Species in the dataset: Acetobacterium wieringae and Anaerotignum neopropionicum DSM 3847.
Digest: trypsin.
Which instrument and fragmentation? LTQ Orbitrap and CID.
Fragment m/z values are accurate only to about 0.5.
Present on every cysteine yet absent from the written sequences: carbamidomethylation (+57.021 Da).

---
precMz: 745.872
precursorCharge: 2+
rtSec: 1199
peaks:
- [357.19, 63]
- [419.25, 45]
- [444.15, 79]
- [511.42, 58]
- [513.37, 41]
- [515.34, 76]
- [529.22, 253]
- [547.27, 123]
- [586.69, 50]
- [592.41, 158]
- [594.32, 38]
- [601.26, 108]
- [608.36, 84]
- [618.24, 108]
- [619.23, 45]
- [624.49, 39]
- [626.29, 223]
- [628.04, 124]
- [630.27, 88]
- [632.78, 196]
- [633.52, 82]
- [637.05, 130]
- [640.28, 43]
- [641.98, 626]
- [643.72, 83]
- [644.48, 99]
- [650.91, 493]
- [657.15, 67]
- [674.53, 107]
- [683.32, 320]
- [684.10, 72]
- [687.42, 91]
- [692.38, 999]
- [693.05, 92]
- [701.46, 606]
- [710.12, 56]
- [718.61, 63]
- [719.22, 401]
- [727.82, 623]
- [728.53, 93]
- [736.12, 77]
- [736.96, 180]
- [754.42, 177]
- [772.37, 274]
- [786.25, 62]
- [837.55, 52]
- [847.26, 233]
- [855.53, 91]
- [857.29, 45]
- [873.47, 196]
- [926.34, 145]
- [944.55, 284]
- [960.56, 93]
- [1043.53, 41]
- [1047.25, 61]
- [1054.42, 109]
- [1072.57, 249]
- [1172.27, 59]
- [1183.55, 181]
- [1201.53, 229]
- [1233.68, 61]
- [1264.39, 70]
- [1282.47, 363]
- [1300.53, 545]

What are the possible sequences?
EKADSLQTAQEVTA
Posterior probability: 99%

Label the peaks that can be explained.
419.25 -> y4 | 444.15 -> b4 | 513.37 -> b5-H2O | 529.22 -> y5-H2O | 547.27 -> y5 | 601.26 -> y6-NH3 or b11^2 | 618.24 -> y6 | 619.23 -> y6 isotope | 626.29 -> b6-H2O | 644.48 -> b6 | 650.91 -> b12^2 | 701.46 -> b13^2 | 719.22 -> y7 | 736.96 -> p-H2O^2 | 754.42 -> b7-H2O | 772.37 -> b7 | 847.26 -> y8 | 855.53 -> b8-H2O | 873.47 -> b8 | 926.34 -> b9-H2O | 944.55 -> b9 | 960.56 -> y9 | 1054.42 -> b10-H2O | 1072.57 -> b10 | 1183.55 -> b11-H2O | 1201.53 -> b11 | 1233.68 -> y12 | 1282.47 -> b12-H2O | 1300.53 -> b12

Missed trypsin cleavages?
1 missed: after K2.

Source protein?
NADH-quinone oxidoreductase subunit NuoE (nuoE, A0A5D0WW59, Acetobacterium wieringae), residues 172 to 185.

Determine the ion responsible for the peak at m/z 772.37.
m/z 772.37, ion b7, the first 7 residues (EKADSLQ), charge 1+.

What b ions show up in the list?
b4, b6, b7, b8, b9, b10, b11, b12 and b13.